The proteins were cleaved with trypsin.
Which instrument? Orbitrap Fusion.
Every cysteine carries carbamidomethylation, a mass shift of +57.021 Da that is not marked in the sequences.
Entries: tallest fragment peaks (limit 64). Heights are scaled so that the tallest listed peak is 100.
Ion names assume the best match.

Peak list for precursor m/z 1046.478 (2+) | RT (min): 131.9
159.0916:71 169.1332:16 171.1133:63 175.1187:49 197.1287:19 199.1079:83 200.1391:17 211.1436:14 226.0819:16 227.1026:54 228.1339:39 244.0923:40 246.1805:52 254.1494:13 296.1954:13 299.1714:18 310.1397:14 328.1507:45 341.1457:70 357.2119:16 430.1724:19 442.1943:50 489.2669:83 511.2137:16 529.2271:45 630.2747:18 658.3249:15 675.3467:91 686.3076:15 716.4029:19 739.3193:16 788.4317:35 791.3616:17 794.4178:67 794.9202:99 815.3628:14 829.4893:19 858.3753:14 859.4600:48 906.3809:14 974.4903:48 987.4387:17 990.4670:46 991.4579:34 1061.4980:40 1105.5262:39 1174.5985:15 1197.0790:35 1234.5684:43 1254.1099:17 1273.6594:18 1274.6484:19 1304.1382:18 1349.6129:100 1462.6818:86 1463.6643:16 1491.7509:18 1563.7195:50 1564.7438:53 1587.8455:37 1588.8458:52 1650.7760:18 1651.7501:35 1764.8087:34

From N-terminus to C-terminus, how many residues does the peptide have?
It contains 18 residues.

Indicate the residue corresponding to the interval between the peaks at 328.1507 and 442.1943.
The spacing of 114.0436 matches asparagine (N), whose residue mass is 114.0429.

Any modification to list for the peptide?
No reportable modification.

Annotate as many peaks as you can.
y2 +VK 246.1805, y4 +NE 489.2669, y5 +W 675.3467, y6 +L 788.4317, y7 +A 859.4600, y8 +D 974.4903, y9 +M 1105.5262, y10 +E 1234.5684, y11 +D 1349.6129, y12 +L 1462.6818, y13 +T 1563.7195, y14 +S 1650.7760, y15 +N 1764.8087, b2 +TP 199.1079, b3 +E 328.1507, b4 +N 442.1943, b5 +S 529.2271, b6 +T 630.2747, b8 +LD 858.3753, b9 +E 987.4387, y3-H2O 357.2119, y5-NH3 658.3249, b3-H2O 310.1397, b5-H2O 511.2137, a2 171.1133, internal EN-H2O 226.0819, internal PE 227.1026, internal EN 244.0923, internal PEN 341.1457, internal WNE 430.1724, Imm-W 159.0916

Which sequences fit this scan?
TPENSTLDEMDALWNEVK - very high